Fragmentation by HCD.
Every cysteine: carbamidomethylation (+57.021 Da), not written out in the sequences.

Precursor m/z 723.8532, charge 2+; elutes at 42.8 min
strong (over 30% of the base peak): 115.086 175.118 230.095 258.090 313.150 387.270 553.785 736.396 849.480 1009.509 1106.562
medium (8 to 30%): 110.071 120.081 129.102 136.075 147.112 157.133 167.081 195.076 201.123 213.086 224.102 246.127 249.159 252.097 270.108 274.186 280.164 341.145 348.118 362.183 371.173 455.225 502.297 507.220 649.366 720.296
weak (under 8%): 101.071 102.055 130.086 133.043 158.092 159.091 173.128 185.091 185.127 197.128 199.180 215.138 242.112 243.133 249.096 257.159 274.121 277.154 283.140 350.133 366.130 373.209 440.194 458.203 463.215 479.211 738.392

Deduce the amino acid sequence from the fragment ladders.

The 2+ precursor ion, m/z 723.8532, has neutral mass 1445.692 Da.

With water plus a proton (19.018) as the starting point, the y ladder from the C-terminus reads:
y1 175.118: +156.100 = R
y2 274.186: +99.068 = V
y3 387.270: +113.084 = L/I
y4 502.297: +115.027 = D
y5 649.366: +147.069 = F
y6 736.396: +87.030 = S
y7 849.480: +113.084 = L/I
y8 1009.509: +160.029 = C(+57.02)
y9 1106.562: +97.053 = P
Intact peptide (MH+) less the final y ion: 340.14 = a stretch of undetermined residues

b ladder from the N-terminus, baseline proton = 1.007:
b2 213.086: +212.079 = a gap that fits D + P (order open)
b3 270.108: +57.022 = G
b4 341.145: +71.037 = A

From these steps alone: <gap 212.079>GAPCLSFDLVR. L = Leu or Ile.

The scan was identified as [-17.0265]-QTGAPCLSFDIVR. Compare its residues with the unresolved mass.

Gap 212.079 -> [-17.0265]-QT (212.080)
Calculated mass 1445.697 Da; observed 1445.692 Da.

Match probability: 0.99
Assigned peaks: Q immonium (101.071), F immonium (120.081), C(cam) immonium (133.043), y1-NH3 (158.092), int LS-CO (173.128), y1 (175.118), a2 (185.091), b2-H2O (195.076), int LS (201.123), b2 (213.086), int PC-CO (230.095), a3 (242.112), int CL-CO (246.127), b3-H2O (252.097), y2-NH3 (257.159), int PC (258.090), b3 (270.108), int CL (274.121), y2 (274.186), a4 (313.150), b4 (341.145), int SFD (350.133), int PCL (371.173), y3 (387.270), int PCLS (458.203), int LSFD (463.215), y4 (502.297), y9(2+) (553.785), y5 (649.366), int PCLSFD (720.296), y6 (736.396), y7 (849.480), y8 (1009.509), y9 (1106.562)